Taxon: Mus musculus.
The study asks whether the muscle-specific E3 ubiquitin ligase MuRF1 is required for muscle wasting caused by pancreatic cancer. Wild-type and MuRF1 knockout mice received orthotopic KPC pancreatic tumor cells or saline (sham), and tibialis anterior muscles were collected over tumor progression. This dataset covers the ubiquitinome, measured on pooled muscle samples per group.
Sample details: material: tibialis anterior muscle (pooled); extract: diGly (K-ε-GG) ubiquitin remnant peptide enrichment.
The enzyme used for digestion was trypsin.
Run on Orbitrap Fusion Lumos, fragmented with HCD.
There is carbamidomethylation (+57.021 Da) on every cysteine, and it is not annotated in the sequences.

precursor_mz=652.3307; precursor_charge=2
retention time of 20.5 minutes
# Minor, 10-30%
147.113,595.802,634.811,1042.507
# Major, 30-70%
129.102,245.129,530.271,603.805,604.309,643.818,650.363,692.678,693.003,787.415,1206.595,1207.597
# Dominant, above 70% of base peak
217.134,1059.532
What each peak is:
147.113 y1
650.363 y4
787.415 y5
1059.532 y8
530.271 y8(2+)
1206.595 y9
603.805 y9(2+)
245.129 b2
129.102 y1-H2O
1042.507 y8-NH3
217.134 a2
643.818 precursor-NH3(2+)
604.309 y9(2+) 13C
1207.597 y9 13C
Matches:
1. PFGNTHNK(gg)FK: very high
Precursor error: -0.1 ppm | Bonds covered: 5 of 9 | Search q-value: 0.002 | Protein: Creatine kinase M-type (Ckm, P07310) | Residues: 2-11 | Precursor neutral mass: 1302.647 Da